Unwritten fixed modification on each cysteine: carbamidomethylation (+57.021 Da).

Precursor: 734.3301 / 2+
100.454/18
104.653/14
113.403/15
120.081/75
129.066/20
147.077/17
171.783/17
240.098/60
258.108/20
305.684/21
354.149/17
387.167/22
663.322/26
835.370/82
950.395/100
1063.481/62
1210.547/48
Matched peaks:
Imm-F 120.08
b2-H2O 240.10
b2 258.11
b3-H2O 387.17
y5 663.32
y7 835.37
y8 950.40
y9 1063.48
y10 1210.55
Proposed sequence: EQFLDGDAW[Oxidation]TNR
Probability: 35%

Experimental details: Source species: Mus musculus. Recorded for this sample: strain: NIH3T3; material: cell lysate; extract: biotinylated 20(S)-hydroxycholesterol probe pulldown. Protease for the digest: trypsin. Fragmentation mode: HCD.